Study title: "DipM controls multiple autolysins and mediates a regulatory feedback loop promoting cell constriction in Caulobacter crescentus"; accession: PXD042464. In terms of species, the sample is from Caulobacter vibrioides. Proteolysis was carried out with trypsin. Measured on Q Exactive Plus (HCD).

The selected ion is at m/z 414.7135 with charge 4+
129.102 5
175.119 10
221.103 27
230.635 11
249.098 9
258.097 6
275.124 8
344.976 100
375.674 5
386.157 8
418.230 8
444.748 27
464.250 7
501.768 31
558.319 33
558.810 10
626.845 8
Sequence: EHHHLNSLIDRER
Match probability: 99%
PTMs: none; Formula: C69H110N26O22; Theoretical neutral mass: 1654.8288 Da; Precursor mass error: -2.4 ppm; Matched intensity: 51%; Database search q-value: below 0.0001; Species: Caulobacter vibrioides; Observed mass: 1654.825 Da; Residues the ladder does not order: E1-H3, S7-D10, R11-E12
Identified fragments: 175.119 [y1]; 230.635 [y3++]; 249.098 [b2-H2O]; 275.124 [int(HH)]; 375.674 [b6-H2O++]; 386.157 [b3-H2O]; 418.230 [y10+++]; 444.748 [y7++]; 501.768 [y8++]; 558.319 [y9++]; 626.845 [y10++]